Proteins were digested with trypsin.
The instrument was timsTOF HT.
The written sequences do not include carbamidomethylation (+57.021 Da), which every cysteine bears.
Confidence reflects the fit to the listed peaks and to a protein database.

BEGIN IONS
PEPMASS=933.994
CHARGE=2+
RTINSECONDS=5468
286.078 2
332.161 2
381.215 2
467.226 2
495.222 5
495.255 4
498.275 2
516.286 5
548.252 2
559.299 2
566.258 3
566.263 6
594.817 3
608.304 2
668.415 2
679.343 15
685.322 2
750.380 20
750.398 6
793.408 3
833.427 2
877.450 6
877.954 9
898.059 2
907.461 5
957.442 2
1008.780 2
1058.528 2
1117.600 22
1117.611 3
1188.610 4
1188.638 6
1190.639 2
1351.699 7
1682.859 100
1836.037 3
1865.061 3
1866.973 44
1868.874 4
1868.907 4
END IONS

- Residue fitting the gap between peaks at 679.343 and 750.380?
  Taking the difference yields 71.037, in agreement with alanine (A), residue mass 71.037.

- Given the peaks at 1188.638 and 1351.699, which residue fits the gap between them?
  Between the peaks lies a gap of 163.061, matching tyrosine (Y), for which the residue mass is 163.063.

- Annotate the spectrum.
  332.161 int PSF | 381.215 y3 | 495.222 int PSFY | 495.255 y4 | 498.275 b5-H2O | 516.286 b5 | 559.299 y10^2 | 566.263 int PSFYA | 594.817 y11^2 | 679.343 b6 | 750.380 b7 | 793.408 y7 | 833.427 y15-NH3^2 | 877.450 y16^2 | 877.954 y16^2 M+1 | 907.461 y8 | 1117.600 y10 | 1188.610 b11 | 1188.638 y11 | 1351.699 y12 | 1682.859 y15 | 1866.973 precursor

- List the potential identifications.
  IAPSFYAPLNNLANSFK (prob. 99%)

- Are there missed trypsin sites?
  Count: 0.